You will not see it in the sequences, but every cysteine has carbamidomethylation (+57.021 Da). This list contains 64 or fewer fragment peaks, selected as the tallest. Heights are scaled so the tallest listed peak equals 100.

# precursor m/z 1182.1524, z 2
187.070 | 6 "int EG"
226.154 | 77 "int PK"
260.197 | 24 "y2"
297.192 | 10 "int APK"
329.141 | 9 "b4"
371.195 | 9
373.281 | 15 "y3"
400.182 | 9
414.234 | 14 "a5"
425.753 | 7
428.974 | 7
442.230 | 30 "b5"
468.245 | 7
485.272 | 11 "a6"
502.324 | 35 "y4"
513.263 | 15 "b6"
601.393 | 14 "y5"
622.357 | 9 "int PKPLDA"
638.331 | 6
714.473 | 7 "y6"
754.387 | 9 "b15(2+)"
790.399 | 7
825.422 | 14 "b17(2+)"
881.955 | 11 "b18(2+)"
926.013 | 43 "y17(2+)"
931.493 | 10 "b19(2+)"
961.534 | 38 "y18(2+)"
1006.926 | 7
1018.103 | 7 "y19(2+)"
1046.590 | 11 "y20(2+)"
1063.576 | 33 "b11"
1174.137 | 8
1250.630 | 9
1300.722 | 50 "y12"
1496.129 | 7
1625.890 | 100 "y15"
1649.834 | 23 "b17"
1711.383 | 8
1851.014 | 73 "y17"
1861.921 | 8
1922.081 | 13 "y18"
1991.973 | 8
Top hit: AAEGIAPKPLDANQMAALVELLK
Estimated confidence: 99%
Modified residues: none; Elemental formula: C105H179N27O32S; Mass error: -1.2 ppm; Share of listed intensity explained: 87%; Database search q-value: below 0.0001; Neutral mass: 2362.290 Da; Order not fixed by the main ion series: A1-E3, P7-K8, P9-D11, A12-M15, L22-K23

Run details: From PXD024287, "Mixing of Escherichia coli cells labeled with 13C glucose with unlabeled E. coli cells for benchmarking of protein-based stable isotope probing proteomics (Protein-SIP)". The sample was obtained from Escherichia coli. Conditions of this sample: strain: K-12; material: cell pellet; medium: M9 minimal medium with glucose. The protease here was trypsin. MS/MS on Q Exactive Plus, fragmentation by HCD.